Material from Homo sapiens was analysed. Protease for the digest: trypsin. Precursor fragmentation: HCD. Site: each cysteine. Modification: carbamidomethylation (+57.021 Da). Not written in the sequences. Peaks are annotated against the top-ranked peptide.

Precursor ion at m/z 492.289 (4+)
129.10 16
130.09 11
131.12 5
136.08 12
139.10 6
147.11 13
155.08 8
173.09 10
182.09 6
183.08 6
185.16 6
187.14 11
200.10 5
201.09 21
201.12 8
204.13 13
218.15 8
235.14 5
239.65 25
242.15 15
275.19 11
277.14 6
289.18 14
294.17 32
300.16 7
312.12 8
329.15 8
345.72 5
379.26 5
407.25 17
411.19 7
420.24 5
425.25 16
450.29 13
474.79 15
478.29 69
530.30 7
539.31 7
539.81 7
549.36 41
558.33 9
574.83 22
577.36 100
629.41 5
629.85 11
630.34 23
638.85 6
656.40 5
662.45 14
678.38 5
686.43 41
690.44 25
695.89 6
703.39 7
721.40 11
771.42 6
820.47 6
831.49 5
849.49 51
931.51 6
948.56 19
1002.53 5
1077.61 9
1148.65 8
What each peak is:
y1 147.11
y2 218.15
y6 629.41
y7 686.43
y8 849.49
y8²⁺ 425.25
y9 948.56
y9²⁺ 474.79
y10 1077.61
y10²⁺ 539.31
y11 1148.65
y11²⁺ 574.83
y12²⁺ 638.85
y16³⁺ 558.33
b2 294.17
b3 407.25
b3²⁺ 204.13
b4 478.29
b4²⁺ 239.65
b5 577.36
b6 690.44
b6²⁺ 345.72
y1-H2O 129.10
y1-NH3 130.09
y2-NH3 201.12
y10-H2O²⁺ 530.30
y12-H2O²⁺ 629.85
y12-NH3²⁺ 630.34
b2-NH3 277.14
a3 379.26
a4 450.29
a5 549.36
a6 662.45
internal AE-CO 173.09
internal AE-H2O 183.08
internal QA 200.10
internal AE 201.09
internal LQ 242.15
internal AEV 300.16
internal QAE 329.15
imm. Y 136.08
y10²⁺+i 539.81
Suggested sequence: RHIAVLQAEVYGARLAAK 99%
Molecular formula: C88H148N28O23 | Explained intensity: 83% | Protein: Golgi-associated PDZ and coiled-coil motif-containing protein (GOPC, Q9HD26) | Location: 191-208 | Organism: Homo sapiens | Measured neutral mass: 1965.127 Da